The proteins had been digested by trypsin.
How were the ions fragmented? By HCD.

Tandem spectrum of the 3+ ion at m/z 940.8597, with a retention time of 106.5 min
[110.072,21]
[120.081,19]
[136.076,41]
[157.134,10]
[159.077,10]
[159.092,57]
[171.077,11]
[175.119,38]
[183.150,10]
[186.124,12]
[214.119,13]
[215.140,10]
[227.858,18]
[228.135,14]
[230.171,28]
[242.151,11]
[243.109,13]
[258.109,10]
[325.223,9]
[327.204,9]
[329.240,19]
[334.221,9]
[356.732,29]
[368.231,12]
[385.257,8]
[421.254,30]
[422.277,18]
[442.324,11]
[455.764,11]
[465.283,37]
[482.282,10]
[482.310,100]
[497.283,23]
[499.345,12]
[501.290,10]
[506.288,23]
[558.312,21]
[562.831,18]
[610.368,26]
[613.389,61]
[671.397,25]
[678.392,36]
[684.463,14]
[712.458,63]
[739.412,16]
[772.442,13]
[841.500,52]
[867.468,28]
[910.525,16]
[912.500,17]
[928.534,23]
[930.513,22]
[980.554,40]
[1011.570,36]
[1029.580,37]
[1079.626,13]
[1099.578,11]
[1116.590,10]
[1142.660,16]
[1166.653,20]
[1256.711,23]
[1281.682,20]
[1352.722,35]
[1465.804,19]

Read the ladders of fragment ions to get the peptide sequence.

The 3+ precursor at m/z 940.8597 corresponds to a neutral mass of 2819.557 Da.

y ladder, starting at 19.018 for water plus a proton, read from the C-terminus:
y1 175.119: +156.101 = R
y3 385.257: +210.138 = possibly L/I + P (order not shown)
y4 482.310: +97.053 = P
y5 610.368: +128.058 = Q
y6 739.412: +129.044 = E
y7 867.468: +128.056 = Q
y8 980.554: +113.086 = L/I
y9 1079.626: +99.072 = V
y10 1166.653: +87.027 = S
y11 1281.682: +115.029 = D
y12 1352.722: +71.040 = A
y13 1465.804: +113.082 = L/I
Interval from the last y ion to the full peptide (MH+): 1354.76 = an unread stretch

b ions, from the N-terminus, starting at a proton (1.007):
b1 329.240: +328.233 = V with the terminal +229.16
b2 442.324: +113.084 = L/I
b3 499.345: +57.021 = G
b4 613.389: +114.044 = N
b5 712.458: +99.069 = V
b6 841.500: +129.042 = E
b7 928.534: +87.034 = S
b8 1029.580: +101.046 = T
b9 1142.660: +113.080 = L/I
b10 1256.711: +114.051 = N

Between the cleavages of b 1256.711 and y 1465.804, by the precursor mass: 99.06 = V

Result: (+229.16)-VLGNVESTLNVLADSVLQEQP{210.138}R, incomplete where a mass is shown. Read L as L or I.

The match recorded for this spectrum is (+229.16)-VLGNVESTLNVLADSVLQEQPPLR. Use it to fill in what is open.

Gap 210.138 -> PL (210.137)
The whole peptide comes to 2819.560 Da, against 2819.557 measured.

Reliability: 0.99
Peaks accounted for: 482.31 (y4), 712.46 (b5), 613.39 (b4), 841.50 (b6), 980.55 (y8), 175.12 (y1), 1029.58 (b8), 465.28 (y4-NH3), 1011.57 (b8-H2O), 1352.72 (y12), 867.47 (y7), 230.17 (tag ion), 610.37 (y5), 928.53 (b7), 1256.71 (b10), 1166.65 (y10), 1281.68 (y11), 1465.80 (y13), 329.24 (b1), 1142.66 (b9), 739.41 (y6), 910.53 (b7-H2O), 228.14 (internal LN), 684.46 (a5), 1079.63 (y9), 214.12 (internal NV), 499.35 (b3), 368.23 (y3-NH3), 186.12 (internal NV-CO), 242.15 (internal LQ), 442.32 (b2), 215.14 (internal TL), 258.11 (internal QE), 327.20 (internal LNV), 385.26 (y3)